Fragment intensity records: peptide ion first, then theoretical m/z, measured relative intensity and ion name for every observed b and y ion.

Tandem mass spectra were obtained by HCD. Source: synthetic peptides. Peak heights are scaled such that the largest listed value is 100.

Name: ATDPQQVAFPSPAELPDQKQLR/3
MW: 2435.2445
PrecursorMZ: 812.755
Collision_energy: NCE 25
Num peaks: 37
173.092 1 b2
175.119 2 y1
288.119 2 b3
288.203 1 y2
336.711 1 y5²⁺
385.172 2 b4
394.225 1 y6²⁺
416.262 1 y3
442.751 6 y7²⁺
499.293 4 y8²⁺
513.230 5 b5
544.357 1 y4
563.814 1 y9²⁺
641.289 11 b6
647.859 14 y11²⁺
672.415 2 y5
691.375 3 y12²⁺
739.902 62 y13²⁺
740.357 10 b7
811.394 9 b8
813.436 100 y14²⁺
848.954 72 y15²⁺
884.495 17 y7
898.489 31 y16²⁺
958.463 6 b9
962.518 18 y17²⁺
997.579 3 y8
1026.547 3 y18²⁺
1075.074 6 y19²⁺
1126.621 1 y9
1132.587 2 y20²⁺
1142.548 1 b11
1197.659 1 y10
1294.711 3 y11
1381.743 1 y12
1439.680 1 b14
1478.796 3 y13

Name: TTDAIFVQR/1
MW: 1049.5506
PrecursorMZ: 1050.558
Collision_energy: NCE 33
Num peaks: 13
175.119 26 y1
303.178 5 y2
318.130 6 b3
389.167 31 b4
402.246 4 y3
502.251 16 b5
549.314 7 y4
649.319 11 b6
662.398 4 y5
733.436 100 y6
748.388 3 b7
848.462 6 y7
949.510 3 y8

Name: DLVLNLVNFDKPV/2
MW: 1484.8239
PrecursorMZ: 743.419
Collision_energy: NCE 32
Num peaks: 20
215.139 76 y2
229.118 100 b2
328.187 63 b3
343.234 17 y3
360.190 1 y6²⁺
441.271 8 b4
458.261 6 y4
523.287 1 y9²⁺
555.314 10 b5
605.329 8 y5
668.398 13 b6
719.372 16 y6
767.466 2 b7
818.441 14 y7
881.509 1 b8
931.525 7 y8
1028.578 4 b9
1045.568 17 y9
1158.652 17 y10
1257.720 4 y11

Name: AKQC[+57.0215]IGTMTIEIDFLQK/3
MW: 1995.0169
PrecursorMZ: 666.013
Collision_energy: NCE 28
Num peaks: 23
147.113 18 y1
200.139 9 b2
268.166 24 y4²⁺
275.171 14 y2
380.195 3 b7²⁺
388.255 10 y3
445.715 2 b8²⁺
488.229 3 b4
496.239 10 b9²⁺
503.284 4 y8²⁺
552.781 3 b10²⁺
601.313 14 b5
617.302 3 b11²⁺
650.351 43 y5
658.334 3 b6
759.382 14 b7
763.435 59 y6
890.422 17 b8
892.477 100 y7
991.470 26 b9
1005.562 27 y8
1104.554 9 b10
1106.609 19 y9

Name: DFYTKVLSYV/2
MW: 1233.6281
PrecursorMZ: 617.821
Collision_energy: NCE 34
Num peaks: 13
118.086 88 y1
263.103 40 b2
281.150 100 y2
368.182 10 y3
426.166 14 b3
481.266 11 y4
527.214 12 b4
708.429 12 y6
754.377 17 b6
809.477 22 y7
867.461 12 b7
954.493 21 b8
972.540 21 y8